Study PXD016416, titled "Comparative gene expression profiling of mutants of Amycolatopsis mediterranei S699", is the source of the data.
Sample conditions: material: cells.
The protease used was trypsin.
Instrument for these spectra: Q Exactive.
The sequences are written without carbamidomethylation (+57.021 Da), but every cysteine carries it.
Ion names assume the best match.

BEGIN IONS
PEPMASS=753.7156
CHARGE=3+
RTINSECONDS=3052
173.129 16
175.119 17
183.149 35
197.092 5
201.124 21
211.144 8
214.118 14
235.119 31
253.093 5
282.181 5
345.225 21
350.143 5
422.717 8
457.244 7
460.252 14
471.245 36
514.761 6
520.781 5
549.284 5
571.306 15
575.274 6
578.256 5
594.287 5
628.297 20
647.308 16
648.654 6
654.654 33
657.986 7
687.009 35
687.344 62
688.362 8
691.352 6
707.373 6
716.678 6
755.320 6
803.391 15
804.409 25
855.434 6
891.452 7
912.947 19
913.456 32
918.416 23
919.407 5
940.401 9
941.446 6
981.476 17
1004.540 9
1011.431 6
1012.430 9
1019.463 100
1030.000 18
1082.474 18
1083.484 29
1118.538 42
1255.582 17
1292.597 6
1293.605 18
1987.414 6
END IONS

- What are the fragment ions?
  - 173.129: a2
- 175.119: y1
- 201.124: b2
- 235.119: internal-PH
- 253.093: internal-HD
- 345.225: y3
- 350.143: internal-PHD
- 460.252: y4
- 571.306: b10^2
- 575.274: y5
- 578.256: internal-PHDLD
- 628.297: y11^2
- 654.654: y17^3
- 687.009: y18^3
- 687.344: y18^3 M+1
- 688.362: y6
- 803.391: y7
- 855.434: y15^2
- 891.452: b8
- 912.947: y16^2
- 913.456: y16^2 M+1
- 918.416: y8
- 981.476: y17^2
- 1004.540: b9
- 1019.463: y9
- 1030.000: y18^2
- 1118.538: y10
- 1255.582: y11

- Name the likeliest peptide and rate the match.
  ISPHDLDLLHVTDDIDDAVR (prob. 0.99)